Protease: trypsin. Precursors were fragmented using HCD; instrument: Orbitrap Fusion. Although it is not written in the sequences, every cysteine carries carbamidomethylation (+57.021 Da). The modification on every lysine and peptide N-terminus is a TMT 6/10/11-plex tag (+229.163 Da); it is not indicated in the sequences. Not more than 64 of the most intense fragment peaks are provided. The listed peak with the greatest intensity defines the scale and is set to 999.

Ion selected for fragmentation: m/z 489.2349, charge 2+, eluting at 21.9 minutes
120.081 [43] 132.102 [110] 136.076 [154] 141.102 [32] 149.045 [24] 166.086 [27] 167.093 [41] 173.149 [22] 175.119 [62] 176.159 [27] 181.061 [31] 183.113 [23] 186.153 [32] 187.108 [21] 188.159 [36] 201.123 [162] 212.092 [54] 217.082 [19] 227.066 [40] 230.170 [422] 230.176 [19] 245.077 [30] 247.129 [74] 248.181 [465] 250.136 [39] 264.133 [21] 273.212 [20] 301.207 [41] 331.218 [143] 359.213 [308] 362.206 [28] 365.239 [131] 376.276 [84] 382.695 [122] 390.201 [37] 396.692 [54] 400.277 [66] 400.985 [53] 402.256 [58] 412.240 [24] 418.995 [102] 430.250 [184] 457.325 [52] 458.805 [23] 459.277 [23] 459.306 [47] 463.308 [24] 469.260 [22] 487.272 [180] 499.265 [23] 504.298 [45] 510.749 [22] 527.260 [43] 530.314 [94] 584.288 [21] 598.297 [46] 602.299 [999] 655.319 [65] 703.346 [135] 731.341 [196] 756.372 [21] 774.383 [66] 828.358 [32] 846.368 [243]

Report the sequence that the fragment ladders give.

At charge 2+, a precursor m/z of 489.2349 gives a neutral mass of 976.455 Da.

b series | from N-terminus | start H+ (1.007):
b1 359.213: +358.206 = E with the terminal +229.16
b2 430.250: +71.037 = A
b3 487.272: +57.022 = G
b4 602.299: +115.027 = D
b5 731.341: +129.042 = E
b6 846.368: +115.027 = D
Final b -> MH+ less water: 113.08 = L/I

The peptide EAGDEDI is the match, with a theoretical mass of 976.455 Da. The masses do not tell L from I, so that choice is not read from the ladders.

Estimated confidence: 99%
Peak labels:
132.10	y1
247.13	y2
359.21	b1
430.25	b2
487.27	b3
602.30	b4
731.34	b5
846.37	b6
412.24	b2-H2O
469.26	b3-H2O
584.29	b4-H2O
828.36	b6-H2O
331.22	a1
402.26	a2
459.28	a3
703.35	a5
217.08	internal DE-CO
227.07	internal DE-H2O
245.08	internal DE
230.17	tag ion